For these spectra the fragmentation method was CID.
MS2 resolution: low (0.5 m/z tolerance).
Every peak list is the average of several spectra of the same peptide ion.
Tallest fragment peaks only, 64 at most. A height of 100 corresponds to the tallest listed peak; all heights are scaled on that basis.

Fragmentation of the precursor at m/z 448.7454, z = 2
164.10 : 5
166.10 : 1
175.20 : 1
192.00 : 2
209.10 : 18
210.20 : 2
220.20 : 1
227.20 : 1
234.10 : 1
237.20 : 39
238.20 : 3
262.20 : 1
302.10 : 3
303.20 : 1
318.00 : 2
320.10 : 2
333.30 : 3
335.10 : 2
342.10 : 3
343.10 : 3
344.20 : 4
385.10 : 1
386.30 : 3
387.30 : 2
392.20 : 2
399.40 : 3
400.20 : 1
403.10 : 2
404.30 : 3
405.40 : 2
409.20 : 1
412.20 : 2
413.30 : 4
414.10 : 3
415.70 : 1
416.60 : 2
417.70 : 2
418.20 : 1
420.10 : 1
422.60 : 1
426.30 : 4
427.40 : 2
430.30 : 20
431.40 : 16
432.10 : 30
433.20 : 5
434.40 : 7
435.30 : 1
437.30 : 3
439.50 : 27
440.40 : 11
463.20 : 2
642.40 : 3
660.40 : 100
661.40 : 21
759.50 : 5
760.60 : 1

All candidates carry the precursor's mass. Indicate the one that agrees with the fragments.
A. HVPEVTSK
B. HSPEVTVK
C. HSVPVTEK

HVPEVTSK, listed as A. Looking at matched b and y ions, we get 7 for A, 1 for B and 2 for C.

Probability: 98%
Peak labels:
m/z 434.40: y4
m/z 660.40: y6
m/z 759.50: y7
m/z 237.20: b2
m/z 642.40: y6-H2O
m/z 209.10: a2
m/z 439.50: precursor-H2O^2
m/z 435.30: y4 isotope
m/z 661.40: y6 isotope
m/z 760.60: y7 isotope